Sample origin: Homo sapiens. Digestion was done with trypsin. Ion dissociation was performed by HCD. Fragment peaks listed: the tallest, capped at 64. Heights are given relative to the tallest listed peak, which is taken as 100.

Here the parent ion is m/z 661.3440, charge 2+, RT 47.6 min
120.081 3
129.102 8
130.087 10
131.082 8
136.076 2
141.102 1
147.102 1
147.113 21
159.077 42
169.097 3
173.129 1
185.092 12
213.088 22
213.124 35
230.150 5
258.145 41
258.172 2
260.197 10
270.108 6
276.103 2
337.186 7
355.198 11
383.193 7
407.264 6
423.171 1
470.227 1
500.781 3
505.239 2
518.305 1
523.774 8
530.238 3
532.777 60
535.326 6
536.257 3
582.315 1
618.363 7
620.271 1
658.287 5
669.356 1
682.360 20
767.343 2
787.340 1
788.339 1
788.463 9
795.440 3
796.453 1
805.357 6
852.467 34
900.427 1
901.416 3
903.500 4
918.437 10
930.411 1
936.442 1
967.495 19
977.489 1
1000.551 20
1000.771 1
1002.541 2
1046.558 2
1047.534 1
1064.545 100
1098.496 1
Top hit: TGVPDGIM[Oxidation]QFIK - firm
PTMs: oxidation on M8; Molecular formula: C59H96N14O18S; Monoisotopic mass: 1320.6748 Da; Precursor error: -1.0 ppm; Explained intensity: 85%; Bond coverage: 10 of 11; From protein: General transcription and DNA repair factor IIH helicase/translocase subunit XPB (ERCC3, P19447); Location: 146-157; Species: Homo sapiens; Residues whose order the peaks leave open: T1-G2
Ion assignments:
m/z 147.113: y1
m/z 260.197: y2
m/z 407.264: y3
m/z 535.326: y4
m/z 682.360: y5
m/z 795.440: y6
m/z 852.467: y7
m/z 967.495: y8
m/z 1064.545: y9
m/z 532.777: y9^2+
m/z 582.315: y10^2+
m/z 159.077: b2
m/z 258.145: b3
m/z 355.198: b4
m/z 470.227: b5
m/z 129.102: y1-18
m/z 130.087: y1-17
m/z 618.363: y5-64
m/z 788.463: y7-64
m/z 903.500: y8-64
m/z 1000.551: y9-64
m/z 500.781: y9-64^2+
m/z 523.774: y9-18^2+
m/z 337.186: b4-18
m/z 131.082: a2
m/z 230.150: a3
m/z 185.092: int PD-28
m/z 213.088: int PD
m/z 270.108: int PDG
m/z 276.103: int M[Oxidation]Q
m/z 383.193: int PDGI
m/z 423.171: int M[Oxidation]QF
m/z 536.257: int IM[Oxidation]QF
m/z 658.287: int PDGIM[Oxidation]Q
m/z 120.081: immonium F